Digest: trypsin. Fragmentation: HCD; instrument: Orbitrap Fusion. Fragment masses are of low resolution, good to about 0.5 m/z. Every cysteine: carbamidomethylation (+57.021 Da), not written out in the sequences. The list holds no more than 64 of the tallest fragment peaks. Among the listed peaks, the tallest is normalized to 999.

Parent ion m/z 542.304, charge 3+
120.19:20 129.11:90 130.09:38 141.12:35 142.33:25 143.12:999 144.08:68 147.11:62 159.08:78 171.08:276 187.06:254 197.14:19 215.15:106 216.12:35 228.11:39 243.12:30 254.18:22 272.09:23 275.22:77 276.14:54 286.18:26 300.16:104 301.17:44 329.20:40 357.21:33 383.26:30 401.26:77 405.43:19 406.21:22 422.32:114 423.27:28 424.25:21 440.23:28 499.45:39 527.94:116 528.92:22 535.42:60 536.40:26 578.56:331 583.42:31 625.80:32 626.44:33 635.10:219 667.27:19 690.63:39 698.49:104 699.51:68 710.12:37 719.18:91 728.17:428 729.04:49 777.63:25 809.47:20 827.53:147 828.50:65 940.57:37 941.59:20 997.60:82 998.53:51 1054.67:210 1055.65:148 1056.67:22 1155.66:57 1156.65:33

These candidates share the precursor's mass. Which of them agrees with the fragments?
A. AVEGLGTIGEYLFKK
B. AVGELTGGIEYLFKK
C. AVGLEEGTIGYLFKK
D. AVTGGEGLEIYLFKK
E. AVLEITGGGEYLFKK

The answer is AVGELTGGIEYLFKK, option B.

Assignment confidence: 99%
What each peak is: imm(F) at 120.19, y1-18 at 129.11, a2 at 143.12, y1 at 147.11, b2 at 171.08, b3 at 228.11, y2 at 275.22, a4 at 329.20, b4 at 357.21, y3 at 422.32, y3 M+1 at 423.27, y8^2 at 499.45, y9^2 at 527.94, y4 at 535.42, y4 M+1 at 536.40, y10^2 at 578.56, y11^2 at 635.10, y5 at 698.49, y13-18^2 at 719.18, y13^2 at 728.17, y14^2 at 777.63, y6 at 827.53, y6 M+1 at 828.50, y7 at 940.57, y7 M+1 at 941.59, y8 at 997.60, y8 M+1 at 998.53, y9 at 1054.67, y9 M+1 at 1055.65, y10 at 1155.66, y10 M+1 at 1156.65